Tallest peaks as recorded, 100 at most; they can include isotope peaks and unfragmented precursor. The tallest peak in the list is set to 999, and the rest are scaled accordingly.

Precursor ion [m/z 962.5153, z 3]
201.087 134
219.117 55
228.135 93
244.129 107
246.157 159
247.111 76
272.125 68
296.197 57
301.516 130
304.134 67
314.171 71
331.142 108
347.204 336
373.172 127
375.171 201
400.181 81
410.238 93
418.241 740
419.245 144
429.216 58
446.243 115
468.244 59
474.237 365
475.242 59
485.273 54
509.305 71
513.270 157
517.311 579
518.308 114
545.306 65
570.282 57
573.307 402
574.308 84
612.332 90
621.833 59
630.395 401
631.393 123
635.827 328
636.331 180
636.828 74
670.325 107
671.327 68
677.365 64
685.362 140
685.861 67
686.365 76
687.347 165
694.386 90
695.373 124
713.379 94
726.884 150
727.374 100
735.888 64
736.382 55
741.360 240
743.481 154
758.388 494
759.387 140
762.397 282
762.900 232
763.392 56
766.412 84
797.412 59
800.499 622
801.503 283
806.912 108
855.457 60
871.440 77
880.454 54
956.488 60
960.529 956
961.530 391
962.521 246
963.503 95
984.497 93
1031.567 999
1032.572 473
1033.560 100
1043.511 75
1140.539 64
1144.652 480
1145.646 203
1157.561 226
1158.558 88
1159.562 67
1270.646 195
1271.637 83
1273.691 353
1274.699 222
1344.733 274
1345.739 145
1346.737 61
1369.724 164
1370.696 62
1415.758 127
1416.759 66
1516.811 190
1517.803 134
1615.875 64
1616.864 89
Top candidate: AGVM(+15.99)VVNAPTSNIVTAAELAC(+57.02)GLLVATAR
Assignment confidence: 0.99
Other possibilities: none
Precursor error: +3.1 ppm
Protein match: D-3-phosphoglycerate dehydrogenase (serA, A0ABY6IC59)
Residues: 88-116
Protein's organism: Streptomyces peucetius
Stretches of unproven order: A1-V3, P9-T10, A28-R29
Fragment assignments: internal-AE = 201.087 | internal-VM(+15.99)-CO = 219.117 | b3 = 228.135 | internal-TAA = 244.129 | y2 = 246.157 | internal-VM(+15.99) = 247.111 | internal-AAE = 272.125 | internal-GVM(+15.99) = 304.134 | internal-AEL = 314.171 | internal-C(+57.02)GL = 331.142 | y3 = 347.204 | internal-TAAE = 373.172 | b4 = 375.171 | internal-PTSN = 400.181 | b5-CH4SO = 410.238 | y4 = 418.241 | y4 isotope = 419.245 | a5 = 446.243 | b5 = 474.237 | b5 isotope = 475.242 | b6-CH4SO = 509.305 | internal-PTSNI = 513.270 | y5 = 517.311 | b6 = 573.307 | b6 isotope = 574.308 | internal-PTSNIV = 612.332 | y6 = 630.395 | b7-NH3 = 670.325 | b7-NH3 isotope = 671.327 | b7 = 687.347 | b8-CH4SO = 694.386 | b8-NH3 = 741.360 | y7 = 743.481 | b8 = 758.388 | b8 isotope = 759.387 | y8 = 800.499 | y8 isotope = 801.503 | b10 = 956.488 | y9 = 960.529 | y9 isotope = 961.530 | y10 = 1031.567 | y10 isotope = 1032.572 | b11 = 1043.511 | b12-NH3 = 1140.539 | y11 = 1144.652 | y11 isotope = 1145.646 | b12 = 1157.561 | b12 isotope = 1158.558 | b12 2nd isotope = 1159.562 | b13 = 1270.646 | y12 = 1273.691 | y12 isotope = 1274.699 | y13 = 1344.733 | y13 isotope = 1345.739 | y13 2nd isotope = 1346.737 | b14 = 1369.724 | y14 = 1415.758 | y14 isotope = 1416.759 | y15 = 1516.811 | y15 isotope = 1517.803 | y16 = 1615.875 | y16 isotope = 1616.864

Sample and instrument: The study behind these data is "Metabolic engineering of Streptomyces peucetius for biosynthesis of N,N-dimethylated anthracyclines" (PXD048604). Taxonomy: Streptomyces peucetius subsp. caesius. Peptides were produced with trypsin as the protease. Acquired on Q Exactive HF with HCD.